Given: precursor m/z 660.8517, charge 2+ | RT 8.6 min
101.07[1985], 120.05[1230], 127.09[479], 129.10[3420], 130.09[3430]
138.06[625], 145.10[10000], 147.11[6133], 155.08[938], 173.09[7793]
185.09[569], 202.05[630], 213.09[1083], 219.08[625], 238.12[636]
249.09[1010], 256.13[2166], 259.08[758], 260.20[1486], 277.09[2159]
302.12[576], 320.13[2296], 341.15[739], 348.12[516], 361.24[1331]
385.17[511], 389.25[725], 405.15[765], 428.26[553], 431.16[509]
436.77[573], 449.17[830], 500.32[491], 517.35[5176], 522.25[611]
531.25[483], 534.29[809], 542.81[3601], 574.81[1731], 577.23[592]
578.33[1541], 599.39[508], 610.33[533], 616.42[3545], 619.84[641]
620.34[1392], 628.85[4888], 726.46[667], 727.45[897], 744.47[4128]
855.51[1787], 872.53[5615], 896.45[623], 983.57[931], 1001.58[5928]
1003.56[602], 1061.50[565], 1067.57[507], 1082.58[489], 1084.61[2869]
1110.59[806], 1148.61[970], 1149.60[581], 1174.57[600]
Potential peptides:
1. TAM(+15.99)EQQVRTLK: 99%
Formula: C54H97N17O19S | Theoretical neutral mass: 1319.6867 Da | Mass error: +1.6 ppm | Explained intensity: 88% | Bond coverage: 10 of 10 | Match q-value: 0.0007 | Measured neutral mass: 1319.689 Da
Fragment ions: {"a2": 145.10, "b2": 173.09, "y1": 147.11, "y8": 1001.58, "y7": 872.53, "y4": 517.35, "parent-64^2": 628.85, "y6": 744.47, "y9-64^2": 542.81, "y5": 616.42, "y1-17": 130.09, "y1-18": 129.10, "y9-64": 1084.61, "b3": 320.13, "b3-64": 256.13, "int. M(+15.99)E": 277.09, "imm. Q": 101.07, "y7-17": 855.51, "y9^2": 574.81, "y10-64^2": 578.33, "y2": 260.20, "y3": 361.24, "int. M(+15.99)E-28": 249.09, "y9": 1148.61, "b2-18": 155.08, "y8-18": 983.57, "y6-17": 727.45, "b4": 449.17, "b10-64": 1110.59, "int. M(+15.99)EQ": 405.15, "int. M(+15.99)E-18": 259.08, "y6-18": 726.46, "int. AM(+15.99)": 219.08, "b9-18^2": 522.25, "b5": 577.23, "b3-18": 302.12, "y7^2": 436.77, "b9": 1061.50, "y7-17^2": 428.26, "y10^2": 610.33, "int. AM(+15.99)E": 348.12, "b4-64": 385.17, "b4-18": 431.16, "y5-17": 599.39, "y4-17": 500.32, "b9^2": 531.25}

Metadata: The material is from Nitrospira moscoviensis. The sample: strain: M-1; genome: NZ_CP011801.1; material: cells; medium: NOB mineral salts medium with nitrite; setting: membrane bioreactor, steady state; extract: membrane protein fraction (DDM solubilised). Digestion was done with trypsin. The experiment used Q Exactive as its mass spectrometer.